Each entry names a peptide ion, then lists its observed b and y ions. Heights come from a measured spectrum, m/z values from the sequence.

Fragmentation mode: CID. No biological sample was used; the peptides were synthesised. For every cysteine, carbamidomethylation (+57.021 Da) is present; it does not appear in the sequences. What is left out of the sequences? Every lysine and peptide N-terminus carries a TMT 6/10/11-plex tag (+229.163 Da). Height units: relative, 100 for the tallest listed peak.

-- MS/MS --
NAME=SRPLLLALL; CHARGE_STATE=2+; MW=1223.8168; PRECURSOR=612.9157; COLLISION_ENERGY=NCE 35
# mz;rel_int;label
245.186;3;y2
342.224;1;b4++
398.766;5;b5++
454.818;1;y8++
455.308;21;b6++
473.303;2;b2
490.826;77;b7++
547.368;100;b8++
683.440;1;b4
752.528;1;y7
796.524;4;b5
909.608;7;b6
980.645;21;b7
1093.729;2;b8

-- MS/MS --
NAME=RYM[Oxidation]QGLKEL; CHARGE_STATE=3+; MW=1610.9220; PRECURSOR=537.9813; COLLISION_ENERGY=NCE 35
# mz;rel_int;label
193.639;5;b1++
261.145;50;y2
275.171;5;b2++
348.689;10;b3++
386.271;7;b1
412.718;7;b4++
441.229;7;b5++
458.787;5;y6++
497.771;31;b6++
549.335;2;b2
618.402;45;y3
676.400;7;b7++
696.370;100;b3
731.486;19;y4
788.508;17;y5
916.567;5;y6

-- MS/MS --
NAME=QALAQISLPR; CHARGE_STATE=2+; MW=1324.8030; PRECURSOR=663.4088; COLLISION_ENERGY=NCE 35
# mz;rel_int;label
272.172;18;y2
357.219;4;y6++
358.229;60;b1
385.256;12;y3
429.266;48;b2
472.288;23;y4
542.350;57;b3
585.372;22;y5
613.387;38;b4
713.430;25;y6
741.446;54;b5
784.468;60;y7
854.530;32;b6
897.552;48;y8
941.562;32;b7
968.589;100;y9
1054.646;19;b8
1151.699;7;b9

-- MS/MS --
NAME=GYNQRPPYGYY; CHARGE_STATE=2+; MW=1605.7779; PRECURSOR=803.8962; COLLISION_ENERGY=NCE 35
# mz;rel_int;label
287.192;4;b1
345.145;2;y2
402.166;3;y3
424.732;5;b5++
450.255;9;b2
473.259;2;b6++
521.785;1;b7++
564.298;14;b3
565.229;4;y4
579.272;2;y9++
603.317;14;b8++
631.828;28;b9++
662.282;7;y5
692.357;19;b4
713.359;70;b10++
759.335;100;y6
848.458;34;b5
915.436;10;y7
1042.563;1;b7
1043.495;6;y8
1157.537;12;y9
1205.626;3;b8
1262.648;3;b9
1320.601;7;y10

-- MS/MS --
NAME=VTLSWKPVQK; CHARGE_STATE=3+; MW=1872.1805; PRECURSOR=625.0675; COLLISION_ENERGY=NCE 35
# mz;rel_int;label
302.205;1;y3++
329.239;13;b1
350.731;2;y4++
376.276;12;y1
430.286;9;b2
504.334;16;y2
529.360;18;y5++
543.370;11;b3
587.373;99;b6++
603.403;7;y3
630.402;7;b4
635.900;2;b7++
665.916;22;y7++
685.434;16;b8++
700.456;100;y4
722.458;16;y8++
749.463;14;b9++
772.982;64;y9++
816.482;5;b5
1057.713;2;y5
1173.740;5;b6